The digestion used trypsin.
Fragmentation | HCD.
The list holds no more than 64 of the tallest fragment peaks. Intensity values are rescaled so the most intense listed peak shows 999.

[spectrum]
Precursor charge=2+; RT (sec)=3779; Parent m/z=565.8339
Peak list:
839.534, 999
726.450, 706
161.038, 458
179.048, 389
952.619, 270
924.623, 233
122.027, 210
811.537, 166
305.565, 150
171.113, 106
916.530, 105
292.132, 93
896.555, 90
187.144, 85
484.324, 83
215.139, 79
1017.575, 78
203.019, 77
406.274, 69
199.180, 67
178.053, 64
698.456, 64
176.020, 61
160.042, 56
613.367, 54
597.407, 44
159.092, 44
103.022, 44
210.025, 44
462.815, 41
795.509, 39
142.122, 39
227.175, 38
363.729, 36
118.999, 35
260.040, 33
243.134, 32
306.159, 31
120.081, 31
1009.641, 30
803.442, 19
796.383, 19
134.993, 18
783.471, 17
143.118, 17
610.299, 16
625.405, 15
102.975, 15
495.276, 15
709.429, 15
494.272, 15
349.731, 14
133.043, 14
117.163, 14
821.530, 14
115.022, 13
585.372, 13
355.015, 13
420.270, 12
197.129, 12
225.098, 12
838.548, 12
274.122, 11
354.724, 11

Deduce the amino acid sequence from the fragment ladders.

At charge 2+, a precursor m/z of 565.8339 gives a neutral mass of 1129.653 Da.

In the y series, reading runs from the C-terminus and begins at water plus a proton (19.018):
y1 122.027: +103.009 = C
y2 179.048: +57.021 = G
y3 292.132: +113.084 = L/I
y? 803.442: +511.310 = an unassigned stretch
y? 916.530: +113.088 = L/I
y? 1017.575: +101.045 = T
Spacing between the final y ion and MH+: 113.09 = L/I

Starting from a proton (1.007), the b series reads from the N-terminus:
b2 215.139: +214.132 = tentatively L/I + T, order unknown
b4 484.324: +269.185 = tentatively L/I + R, order unknown
b5 597.407: +113.083 = L/I
b6 726.450: +129.043 = E
b7 839.534: +113.084 = L/I
b8 952.619: +113.085 = L/I
b9 1009.641: +57.022 = G
Gap between the last b ion and the whole peptide (MH+, less water): 103.01 = C

From b 484.324, y 803.442 and the neutral mass: 156.10 = R

The peptide matched here is ITLRLELLGC; its mass is calculated as 1129.653 Da. Caveat: nothing in these steps tells L from I.

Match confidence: 99%
Ions assigned: 122.027 [y1], 179.048 [y2], 292.132 [y3], 803.442 [y7], 916.530 [y8], 1017.575 [y9], 215.139 [b2], 484.324 [b4], 597.407 [b5], 726.450 [b6], 363.729 [b6++], 839.534 [b7], 420.270 [b7++], 952.619 [b8], 1009.641 [b9], 161.038 [y2-H2O], 274.122 [y3-H2O], 197.129 [b2-H2O], 709.429 [b6-NH3], 354.724 [b6-H2O++], 821.530 [b7-H2O], 187.144 [a2], 698.456 [a6], 811.537 [a7], 924.623 [a8], 143.118 [internal-LG-CO], 171.113 [internal-LG], 199.180 [internal-LL-CO], 227.175 [internal-LL], 243.134 [internal-LE]